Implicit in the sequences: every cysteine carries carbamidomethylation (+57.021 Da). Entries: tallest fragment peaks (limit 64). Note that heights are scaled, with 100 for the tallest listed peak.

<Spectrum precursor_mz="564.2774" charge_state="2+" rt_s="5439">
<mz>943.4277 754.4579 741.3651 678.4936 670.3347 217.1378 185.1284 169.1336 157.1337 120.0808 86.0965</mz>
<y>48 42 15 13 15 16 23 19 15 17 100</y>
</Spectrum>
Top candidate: IASDAGGFFSR [very likely]
Elemental formula: C50H74N14O16 | Error: -0.4 ppm | Intensity explained: 72% | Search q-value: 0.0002 | Species: Caenorhabditis elegans
Assignments:
86.0965 imm(L/I)
120.0808 imm(F)
157.1337 a(2)
185.1284 b(2)
670.3347 y(6)
741.3651 y(7)
943.4277 y(9)

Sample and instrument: organism=Caenorhabditis elegans. Recorded for this sample: material: whole animals, neuronal proteins labelled by TurboID; genotype: pkc-1(nj3) loss of function; pan-neuronal TurboID; time: young adult; extract: streptavidin-enriched proteins, total peptides. Digestion enzyme: trypsin. The measurements used Q Exactive HF as the mass spectrometer and HCD for fragmentation.